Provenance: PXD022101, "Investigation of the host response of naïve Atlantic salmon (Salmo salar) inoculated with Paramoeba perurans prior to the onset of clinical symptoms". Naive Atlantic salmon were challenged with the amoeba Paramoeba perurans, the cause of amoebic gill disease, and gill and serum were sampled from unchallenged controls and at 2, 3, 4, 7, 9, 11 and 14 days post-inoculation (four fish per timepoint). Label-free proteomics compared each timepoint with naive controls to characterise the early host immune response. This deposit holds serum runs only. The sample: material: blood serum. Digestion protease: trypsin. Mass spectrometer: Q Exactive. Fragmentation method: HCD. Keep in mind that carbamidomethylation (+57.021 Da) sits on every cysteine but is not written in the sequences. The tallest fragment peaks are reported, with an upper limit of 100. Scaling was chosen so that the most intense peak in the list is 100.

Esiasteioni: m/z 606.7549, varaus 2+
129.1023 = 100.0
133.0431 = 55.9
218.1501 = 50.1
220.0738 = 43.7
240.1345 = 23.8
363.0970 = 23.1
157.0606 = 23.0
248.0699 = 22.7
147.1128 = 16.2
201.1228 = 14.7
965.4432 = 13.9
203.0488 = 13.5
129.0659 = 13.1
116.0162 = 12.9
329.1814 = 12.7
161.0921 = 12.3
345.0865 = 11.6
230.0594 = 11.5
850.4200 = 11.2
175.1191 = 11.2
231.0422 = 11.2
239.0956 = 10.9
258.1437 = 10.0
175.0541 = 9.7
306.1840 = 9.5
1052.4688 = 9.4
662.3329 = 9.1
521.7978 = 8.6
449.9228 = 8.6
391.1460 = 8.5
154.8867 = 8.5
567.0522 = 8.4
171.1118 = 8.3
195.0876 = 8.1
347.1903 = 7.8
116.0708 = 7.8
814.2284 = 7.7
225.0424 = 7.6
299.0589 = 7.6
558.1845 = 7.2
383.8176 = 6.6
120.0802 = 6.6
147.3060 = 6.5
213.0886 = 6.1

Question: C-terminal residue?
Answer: It is alanine (A).

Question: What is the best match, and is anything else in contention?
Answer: CSDSTSDLEKA
Reliability: 99%

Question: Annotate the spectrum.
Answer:
218.1501,y2
347.1903,y3
662.3329,y6
850.4200,y8
965.4432,y9
1052.4688,y10
248.0699,b2
363.0970,b3
201.1228,y2-NH3
329.1814,y3-H2O
230.0594,b2-H2O
345.0865,b3-H2O
133.0431,a1
220.0738,a2
240.1345,int. EK-H2O
258.1437,int. EK
391.1460,int. SDST

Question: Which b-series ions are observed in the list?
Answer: b2 and b3.

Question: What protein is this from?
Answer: Serotransferrin-1 (tf1, P80426), residues 670 to 680; the same sequence is also encoded elsewhere (other genes: 4).

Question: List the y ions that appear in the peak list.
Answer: y2, y3, y6, y8, y9 and y10.

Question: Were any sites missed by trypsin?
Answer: 1 found, after K10.